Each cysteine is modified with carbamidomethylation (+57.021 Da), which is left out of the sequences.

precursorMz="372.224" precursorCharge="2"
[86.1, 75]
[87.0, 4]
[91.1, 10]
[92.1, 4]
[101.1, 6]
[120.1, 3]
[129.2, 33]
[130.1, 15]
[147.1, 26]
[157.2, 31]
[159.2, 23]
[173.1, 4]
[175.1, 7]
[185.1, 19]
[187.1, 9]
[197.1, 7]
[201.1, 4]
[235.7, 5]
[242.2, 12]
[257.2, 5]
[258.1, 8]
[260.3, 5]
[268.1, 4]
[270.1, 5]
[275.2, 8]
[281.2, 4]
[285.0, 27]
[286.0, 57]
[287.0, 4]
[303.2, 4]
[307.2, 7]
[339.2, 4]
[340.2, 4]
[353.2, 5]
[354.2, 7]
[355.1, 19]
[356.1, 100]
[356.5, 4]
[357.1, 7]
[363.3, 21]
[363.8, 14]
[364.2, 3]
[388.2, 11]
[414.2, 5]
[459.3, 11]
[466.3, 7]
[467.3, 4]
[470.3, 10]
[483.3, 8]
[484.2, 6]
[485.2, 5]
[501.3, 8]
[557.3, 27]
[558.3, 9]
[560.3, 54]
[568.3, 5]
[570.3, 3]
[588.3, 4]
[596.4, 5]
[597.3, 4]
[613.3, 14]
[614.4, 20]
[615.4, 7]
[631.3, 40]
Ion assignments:
y1 +K	147.1
y2 +K	275.2
y4 +PE	501.3
y1-H2O	129.2
y2-H2O	257.2
y4-H2O	483.3
a1	101.1
p-H2O^2+	363.3
What it could be:
1. KGGPEKK	80%
2. QGVAQLK	10%
Neutral mass: 742.433 Da

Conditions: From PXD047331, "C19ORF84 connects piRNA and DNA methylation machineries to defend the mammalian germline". The sample under study is from Mus musculus. Enzyme used for proteolysis: trypsin. MS2 spectra: HCD, acquired on Orbitrap Fusion Lumos. Expect fragment mass errors of up to 0.5 m/z.